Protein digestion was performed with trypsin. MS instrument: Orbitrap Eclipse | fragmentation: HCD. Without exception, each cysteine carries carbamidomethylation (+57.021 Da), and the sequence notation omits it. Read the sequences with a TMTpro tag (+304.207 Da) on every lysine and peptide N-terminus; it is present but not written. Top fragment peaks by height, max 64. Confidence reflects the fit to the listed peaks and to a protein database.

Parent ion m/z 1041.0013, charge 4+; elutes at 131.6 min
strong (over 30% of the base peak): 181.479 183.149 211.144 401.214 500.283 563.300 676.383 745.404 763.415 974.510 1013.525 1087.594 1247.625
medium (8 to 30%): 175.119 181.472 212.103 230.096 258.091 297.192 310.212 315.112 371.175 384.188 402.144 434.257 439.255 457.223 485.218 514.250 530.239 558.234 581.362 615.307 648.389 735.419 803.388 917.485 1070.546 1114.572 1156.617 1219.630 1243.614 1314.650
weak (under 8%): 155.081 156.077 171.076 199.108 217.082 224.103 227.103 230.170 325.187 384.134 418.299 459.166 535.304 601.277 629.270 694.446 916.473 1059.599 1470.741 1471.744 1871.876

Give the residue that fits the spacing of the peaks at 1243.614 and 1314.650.
That is a gap of 71.036, so it matches alanine (A) (residue mass 71.037).

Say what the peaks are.
y1 +R (175.119); y3 +PE (401.214); y4 +V (500.283); y5 +D (615.307); y7 +ST (803.388); y8 +L (916.473); y9 +P (1013.525); y10 +T (1114.572); y11 +E (1243.614); y12 +A (1314.650); y14 +GV (1470.741); y18 (1871.876); b1 +E (434.257); b2 +E (563.300); b3 +L (676.383); b4 +S (763.415); b6 +PG (917.485); b7 +G (974.510); b8 +L (1087.594); b9 +C (1247.625); y3-NH3 (384.188); b4-H2O (745.404); a2 (535.304); a3 (648.389); a4 (735.419); a8 (1059.599); a9 (1219.630); internal PG (155.081); internal PL-CO (183.149); internal TP (199.108); internal PL (211.144); internal PGG (212.103); internal ES (217.082); internal PE (227.103); internal CP-CO (230.096); internal CP (258.091); internal PLV (310.212); internal PCG (315.112); internal PGGL (325.187); internal LCP (371.175); internal PCGS (402.144); internal PLVE (439.255); internal PCGSG (459.166); internal PGGLC (485.218); internal PLSTD (514.250); internal PCGSGV (558.234); y14 isotope (1471.744)

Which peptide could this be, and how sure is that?
EELSPGGLCPLVESTSEEAPCGSGVAETPLSTDVPER
Match confidence: near certain
Next best: none found

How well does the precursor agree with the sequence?
From the calculated m/z, 1041.0007, an error of +0.6 ppm follows.